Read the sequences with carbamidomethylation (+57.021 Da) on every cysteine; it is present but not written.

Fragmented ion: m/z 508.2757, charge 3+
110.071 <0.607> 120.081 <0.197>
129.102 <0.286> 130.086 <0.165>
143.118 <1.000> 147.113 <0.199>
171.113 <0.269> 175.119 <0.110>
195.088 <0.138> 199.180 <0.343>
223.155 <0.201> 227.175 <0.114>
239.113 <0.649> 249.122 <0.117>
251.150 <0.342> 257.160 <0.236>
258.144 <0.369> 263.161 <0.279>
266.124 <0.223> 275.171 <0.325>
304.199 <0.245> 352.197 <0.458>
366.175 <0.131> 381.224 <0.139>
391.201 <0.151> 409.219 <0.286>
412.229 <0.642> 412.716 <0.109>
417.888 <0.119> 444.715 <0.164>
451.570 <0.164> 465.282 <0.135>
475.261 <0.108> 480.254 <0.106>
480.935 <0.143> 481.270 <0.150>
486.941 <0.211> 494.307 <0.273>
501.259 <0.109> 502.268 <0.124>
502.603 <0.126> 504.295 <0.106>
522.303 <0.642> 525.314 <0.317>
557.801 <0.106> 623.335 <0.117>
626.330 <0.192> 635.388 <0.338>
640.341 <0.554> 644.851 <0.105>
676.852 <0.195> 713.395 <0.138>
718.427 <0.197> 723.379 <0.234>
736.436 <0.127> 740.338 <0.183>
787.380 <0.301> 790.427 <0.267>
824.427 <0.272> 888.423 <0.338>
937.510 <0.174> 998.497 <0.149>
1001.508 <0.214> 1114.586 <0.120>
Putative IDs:
  GLTHLITM(ox)DLHQK, probability 0.50
  GLTHIITM(ox)DLHQK, probability 0.50
Mass alone cannot separate the I and L versions.
Precursor neutral mass: 1521.805 Da
What each peak is (first sequence):
147.113,y1
275.171,y2
412.229,y3
525.314,y4
263.161,y4++
640.341,y5
787.380,y6
888.423,y7
444.715,y7++
1001.508,y8
501.259,y8++
1114.586,y9
557.801,y9++
626.330,y10++
417.888,y10+++
676.852,y11++
451.570,y11+++
171.113,b2
409.219,b4
522.303,b5
635.388,b6
736.436,b7
998.497,b9
129.102,y1-H2O
130.086,y1-NH3
257.160,y2-H2O
258.144,y2-NH3
723.379,y6-CH4SO
824.427,y7-CH4SO
412.716,y7-CH4SO++
937.510,y8-CH4SO
644.851,y11-CH4SO++
504.295,b5-H2O
718.427,b7-H2O
143.118,a2
381.224,a4
494.307,a5
486.941,p-CH4SO+++
502.268,p-H2O+++
199.180,int(LI-CO)
223.155,int(HL-CO)
227.175,int(LI)
239.113,int(TH)
251.150,int(HL)
266.124,int(HQ)
352.197,int(LTH)
366.175,int(DLH)
465.282,int(LTHL)
475.261,int(LITM(ox))
110.071,imm. H
502.603,p-H2O+++ 13C

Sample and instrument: Sample organism: Homo sapiens. Which fragmentation method? HCD.